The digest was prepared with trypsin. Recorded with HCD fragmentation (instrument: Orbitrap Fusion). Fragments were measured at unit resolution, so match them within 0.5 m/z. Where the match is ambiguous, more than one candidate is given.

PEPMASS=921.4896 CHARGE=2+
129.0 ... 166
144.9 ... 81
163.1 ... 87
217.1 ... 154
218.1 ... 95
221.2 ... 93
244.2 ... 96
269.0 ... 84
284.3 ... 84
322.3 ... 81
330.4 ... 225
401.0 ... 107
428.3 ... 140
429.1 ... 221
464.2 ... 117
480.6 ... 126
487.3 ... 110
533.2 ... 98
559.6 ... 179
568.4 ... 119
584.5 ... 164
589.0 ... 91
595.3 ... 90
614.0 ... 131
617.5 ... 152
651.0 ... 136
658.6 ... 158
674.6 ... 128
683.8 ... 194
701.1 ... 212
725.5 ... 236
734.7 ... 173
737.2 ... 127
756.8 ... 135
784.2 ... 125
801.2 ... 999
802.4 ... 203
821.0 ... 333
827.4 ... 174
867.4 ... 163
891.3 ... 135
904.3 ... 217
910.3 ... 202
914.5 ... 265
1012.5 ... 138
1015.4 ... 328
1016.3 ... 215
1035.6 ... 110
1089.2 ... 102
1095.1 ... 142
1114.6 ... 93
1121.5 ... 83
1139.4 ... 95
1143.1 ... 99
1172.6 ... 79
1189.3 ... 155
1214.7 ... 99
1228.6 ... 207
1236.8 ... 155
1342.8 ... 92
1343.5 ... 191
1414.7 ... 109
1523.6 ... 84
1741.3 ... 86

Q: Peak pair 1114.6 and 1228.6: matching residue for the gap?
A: The gap amounts to 114.0; the matching residue is asparagine (N) at residue mass 114.0.

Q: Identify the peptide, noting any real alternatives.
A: SELVANNVTLPSGEQRK
Confidence in the match: firm

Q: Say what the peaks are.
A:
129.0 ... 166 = y1-H2O
144.9 ... 81 = ?
163.1 ... 87 = ?
217.1 ... 154 = b2
218.1 ... 95 = ?
221.2 ... 93 = ?
244.2 ... 96 = ?
269.0 ... 84 = ?
284.3 ... 84 = ?
322.3 ... 81 = ?
330.4 ... 225 = ?
401.0 ... 107 = ?
428.3 ... 140 = ?
429.1 ... 221 = b4
464.2 ... 117 = ?
480.6 ... 126 = ?
487.3 ... 110 = ?
533.2 ... 98 = ?
559.6 ... 179 = ?
568.4 ... 119 = ?
584.5 ... 164 = ?
589.0 ... 91 = ?
595.3 ... 90 = ?
614.0 ... 131 = ?
617.5 ... 152 = ?
651.0 ... 136 = ?
658.6 ... 158 = ?
674.6 ... 128 = ?
683.8 ... 194 = ?
701.1 ... 212 = ?
725.5 ... 236 = ?
734.7 ... 173 = ?
737.2 ... 127 = ?
756.8 ... 135 = y14++
784.2 ... 125 = ?
801.2 ... 999 = y7
802.4 ... 203 = ?
821.0 ... 333 = ?
827.4 ... 174 = b8
867.4 ... 163 = ?
891.3 ... 135 = ?
904.3 ... 217 = ?
910.3 ... 202 = ?
914.5 ... 265 = y8
1012.5 ... 138 = ?
1015.4 ... 328 = y9
1016.3 ... 215 = y9 iso1
1035.6 ... 110 = ?
1089.2 ... 102 = ?
1095.1 ... 142 = ?
1114.6 ... 93 = y10
1121.5 ... 83 = b11-NH3
1139.4 ... 95 = ?
1143.1 ... 99 = ?
1172.6 ... 79 = ?
1189.3 ... 155 = ?
1214.7 ... 99 = ?
1228.6 ... 207 = y11
1236.8 ... 155 = ?
1342.8 ... 92 = ?
1343.5 ... 191 = ?
1414.7 ... 109 = ?
1523.6 ... 84 = ?
1741.3 ... 86 = ?

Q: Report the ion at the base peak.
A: The peak at m/z 801.2 is y7: the last 7 residues (PSGEQRK), charge 1+.

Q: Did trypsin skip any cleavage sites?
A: 1, namely after R16.

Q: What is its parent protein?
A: Lamina associated protein 2-beta isoform (tmpo.L, O73766), residues 18 to 34 (other genes whose proteins hold it: 5).

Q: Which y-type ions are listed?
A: y7, y8, y9, y10, y11 and y14.